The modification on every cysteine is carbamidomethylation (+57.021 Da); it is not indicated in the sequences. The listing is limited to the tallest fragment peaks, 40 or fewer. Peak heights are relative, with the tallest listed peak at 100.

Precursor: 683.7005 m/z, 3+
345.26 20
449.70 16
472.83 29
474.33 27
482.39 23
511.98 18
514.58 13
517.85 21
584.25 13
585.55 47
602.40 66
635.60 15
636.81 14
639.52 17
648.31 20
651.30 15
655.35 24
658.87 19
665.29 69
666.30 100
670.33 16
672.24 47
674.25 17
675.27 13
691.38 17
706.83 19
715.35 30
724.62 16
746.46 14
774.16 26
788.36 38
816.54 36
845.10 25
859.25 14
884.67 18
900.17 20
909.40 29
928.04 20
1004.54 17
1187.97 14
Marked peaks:
y3 +LGR 345.26
y4 +E 474.33
y5 +Q 602.40
y6 +L 715.35
y7 +T 816.54
y8²⁺ +Q 472.83
b8 1004.54
b12²⁺ 724.62
b13²⁺ +Q 788.36
b15²⁺ +EL 909.40
b11-H2O²⁺ 658.87
Hits: {"LKEYVEEITQTLQELGR": "99%"}
Calculated mass: 2048.0790 Da
Matched intensity: 32%
Cleavages seen: 8 of 16
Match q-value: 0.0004
Peptide ends: one end was not made by the enzyme

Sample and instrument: Species listed for the study: Acetobacterium wieringae and Anaerotignum neopropionicum DSM 3847. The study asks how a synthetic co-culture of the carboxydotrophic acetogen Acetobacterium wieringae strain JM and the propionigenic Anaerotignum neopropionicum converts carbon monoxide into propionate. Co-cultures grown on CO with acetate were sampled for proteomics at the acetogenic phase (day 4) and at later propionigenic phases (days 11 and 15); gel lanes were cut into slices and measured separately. Recorded for this sample: strain: Acetobacterium wieringae strain JM + Anaerotignum neopropionicum DSM 3847; material: cell pellet; treatment: carbon monoxide with 20 mM acetate; medium: basal medium with 1 mM formate, 0.1 g/L yeast extract, 20 mM acetate, CO/N2/CO2 (50:30:20) headspace; time: day 15; extract: SDS lysate, in-gel trypsin digest; fraction: gel slice 1. Peptides were produced with trypsin as the protease. Instrument: LTQ Orbitrap (fragmentation by CID). Expect fragment mass errors of up to 0.5 m/z.